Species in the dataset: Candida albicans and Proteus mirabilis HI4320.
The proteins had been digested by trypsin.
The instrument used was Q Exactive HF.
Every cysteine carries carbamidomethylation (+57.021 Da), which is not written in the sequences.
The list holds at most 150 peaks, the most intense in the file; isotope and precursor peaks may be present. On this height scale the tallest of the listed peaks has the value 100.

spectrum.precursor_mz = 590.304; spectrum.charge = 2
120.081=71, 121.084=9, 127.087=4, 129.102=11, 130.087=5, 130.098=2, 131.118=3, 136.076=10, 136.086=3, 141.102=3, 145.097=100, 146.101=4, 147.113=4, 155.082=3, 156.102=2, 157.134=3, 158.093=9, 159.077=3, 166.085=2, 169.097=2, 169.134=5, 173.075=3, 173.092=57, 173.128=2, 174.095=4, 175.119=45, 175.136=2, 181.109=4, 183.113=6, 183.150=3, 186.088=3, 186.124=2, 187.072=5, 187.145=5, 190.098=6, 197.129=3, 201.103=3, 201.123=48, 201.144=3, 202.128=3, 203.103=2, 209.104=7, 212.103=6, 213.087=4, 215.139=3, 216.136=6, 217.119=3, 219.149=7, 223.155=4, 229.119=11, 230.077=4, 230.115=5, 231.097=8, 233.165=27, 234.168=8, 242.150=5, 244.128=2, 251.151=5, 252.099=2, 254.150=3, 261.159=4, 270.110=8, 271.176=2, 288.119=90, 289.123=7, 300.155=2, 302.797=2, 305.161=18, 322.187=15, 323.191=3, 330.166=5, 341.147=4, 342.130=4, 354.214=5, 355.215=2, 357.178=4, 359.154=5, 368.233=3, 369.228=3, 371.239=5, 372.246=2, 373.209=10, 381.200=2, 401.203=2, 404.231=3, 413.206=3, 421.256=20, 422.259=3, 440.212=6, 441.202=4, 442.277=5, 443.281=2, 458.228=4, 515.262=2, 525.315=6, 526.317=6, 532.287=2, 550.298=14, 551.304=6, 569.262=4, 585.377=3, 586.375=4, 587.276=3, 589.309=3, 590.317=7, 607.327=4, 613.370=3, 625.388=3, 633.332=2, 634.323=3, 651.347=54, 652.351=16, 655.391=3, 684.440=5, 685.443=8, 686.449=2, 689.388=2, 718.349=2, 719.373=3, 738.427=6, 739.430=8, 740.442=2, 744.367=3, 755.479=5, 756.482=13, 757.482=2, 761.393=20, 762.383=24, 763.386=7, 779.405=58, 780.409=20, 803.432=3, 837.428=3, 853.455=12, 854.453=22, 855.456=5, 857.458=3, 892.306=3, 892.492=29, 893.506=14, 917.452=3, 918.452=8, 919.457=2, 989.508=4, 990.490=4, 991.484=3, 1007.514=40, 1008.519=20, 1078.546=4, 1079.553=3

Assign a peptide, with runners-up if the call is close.
#1 TADIQTEVFR	near certain, 99%

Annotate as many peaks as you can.
175.119 = y1+ | 322.187 = y2+ | 421.256 = y3+ | 550.298 = y4+ | 651.347 = y5+ | 779.405 = y6+ | 892.492 = y7+ | 1007.514 = y8+ | 1078.546 = y9+ | 173.092 = b2+ | 288.119 = b3+ | 401.203 = b4+ | 158.093 = y1-NH3+ | 305.161 = y2-NH3+ | 404.231 = y3-NH3+ | 532.287 = y4-H2O+ | 633.332 = y5-H2O+ | 634.323 = y5-NH3+ | 761.393 = y6-H2O+ | 762.383 = y6-NH3+ | 381.200 = y6-H2O++ | 989.508 = y8-H2O+ | 990.490 = y8-NH3+ | 155.082 = b2-H2O+ | 270.110 = b3-H2O+ | 145.097 = a2+ | 373.209 = a4+ | 159.077 = AD-CO internal | 187.072 = AD internal | 201.123 = DI-CO internal | 203.103 = TE-CO internal | 212.103 = QT-H2O internal | 213.087 = TE-H2O internal | 229.119 = DI internal | 230.115 = QT internal | 231.097 = TE internal | 242.150 = IQ internal | 300.155 = ADI internal | 330.166 = TEV internal | 341.147 = QTE-H2O internal | 357.178 = DIQ internal | 359.154 = QTE internal | 458.228 = DIQT internal | 120.081 = imm. F | 121.084 = imm. F M+1 | 146.101 = a2+ M+1 | 174.095 = b2+ M+1 | 202.128 = DI-CO internal M+1 | 289.123 = b3+ M+1 | 323.191 = y2+ M+1 | 422.259 = y3+ M+1 | 551.304 = y4+ M+1 | 652.351 = y5+ M+1 | 763.386 = y6-NH3+ M+1 | 780.409 = y6+ M+1 | 1008.519 = y8+ M+1 | 1079.553 = y9+ M+1
Probably co-isolated: FIDNVM[Oxidation]APVR, charge 2, m/z 589.31; its peaks: 261.159 = b2+ | 371.239 = y3+ | 442.277 = y4+ | 589.309 = y5+ | 917.452 = y8+